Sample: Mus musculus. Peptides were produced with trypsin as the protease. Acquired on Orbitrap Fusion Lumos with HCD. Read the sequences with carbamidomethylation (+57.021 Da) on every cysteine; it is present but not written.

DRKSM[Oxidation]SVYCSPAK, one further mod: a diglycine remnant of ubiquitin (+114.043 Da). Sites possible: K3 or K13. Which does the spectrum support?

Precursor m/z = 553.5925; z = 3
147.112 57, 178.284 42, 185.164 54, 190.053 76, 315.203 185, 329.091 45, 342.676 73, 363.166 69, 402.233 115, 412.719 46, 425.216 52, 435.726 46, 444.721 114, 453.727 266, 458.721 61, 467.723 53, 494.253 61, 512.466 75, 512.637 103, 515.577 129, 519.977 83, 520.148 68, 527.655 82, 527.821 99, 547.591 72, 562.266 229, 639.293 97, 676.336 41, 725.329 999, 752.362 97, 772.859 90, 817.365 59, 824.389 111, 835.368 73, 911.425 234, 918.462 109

The modification is placed on K3, which gives DRK[GG]SM[Oxidation]SVYCSPAK. The modification must be on K3, not on K13, to fit y5 at 562.266, y6 at 725.329 and y8 at 911.425.

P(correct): 0.99
Annotation: 147.112 = y1 | 315.203 = y3 | 363.166 = y6^2 | 402.233 = y4 | 458.721 = b7-H2O^2 | 467.723 = b7^2 | 547.591 = precursor-H2O^3 | 562.266 = y5 | 725.329 = y6 | 817.365 = b6-H2O | 824.389 = y7 | 835.368 = b6 | 911.425 = y8